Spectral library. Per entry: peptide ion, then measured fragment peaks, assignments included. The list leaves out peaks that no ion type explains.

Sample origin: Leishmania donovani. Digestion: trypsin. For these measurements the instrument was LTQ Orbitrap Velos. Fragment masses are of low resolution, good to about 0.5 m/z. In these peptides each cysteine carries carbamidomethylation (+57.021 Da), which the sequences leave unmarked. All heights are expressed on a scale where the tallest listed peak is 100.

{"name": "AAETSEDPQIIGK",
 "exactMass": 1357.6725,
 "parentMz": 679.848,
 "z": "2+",
 "peaks": {"204.04": [59, "y2"], "317.26": [40, "y3"], "355.10": [36, "b4-H2O"], "442.21": [49, "b5-H2O"], "460.21": [38, "b5"], "558.32": [30, "y5"], "571.30": [46, "b6-H2O"], "655.53": [100, "y6"], "770.49": [66, "y7"], "899.50": [46, "y8"], "986.53": [52, "y9"], "1042.46": [37, "b10"], "1155.56": [47, "b11"]}}
ID confidence: confident, 99%

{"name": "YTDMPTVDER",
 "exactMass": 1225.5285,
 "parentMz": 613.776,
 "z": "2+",
 "peaks": {"237.10": [7, "a2"], "265.05": [5, "b2"], "304.16": [13, "y2"], "362.22": [7, "b3-H2O"], "380.12": [31, "b3"], "419.25": [8, "y3"], "483.18": [11, "a4"], "511.16": [16, "b4"], "619.23": [3, "y5"], "716.24": [100, "y6"], "808.39": [5, "b7"], "847.33": [9, "y7"], "962.44": [26, "y8"]}}
ID confidence: confident, 99%

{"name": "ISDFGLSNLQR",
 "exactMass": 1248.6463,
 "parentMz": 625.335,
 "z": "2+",
 "peaks": {"298.17": [13, "b3-H2O"], "303.13": [22, "y2"], "316.21": [16, "b3"], "416.32": [21, "y3"], "435.29": [22, "a4"], "502.30": [7, "b5-H2O"], "513.32": [9, "y4-NH3"], "530.32": [29, "y4"], "599.42": [10, "y5-H2O"], "633.33": [13, "b6"], "702.33": [8, "b7-H2O"], "720.43": [22, "b7"], "730.49": [28, "y6"], "787.42": [100, "y7"], "816.38": [7, "b8-H2O"], "916.56": [9, "y8-H2O"], "934.54": [27, "y8"], "947.53": [10, "b9"], "1049.60": [20, "y9"], "1058.56": [7, "b10-NH3"], "1075.61": [20, "b10"], "1136.68": [9, "y10"]}}
ID confidence: confident, 99%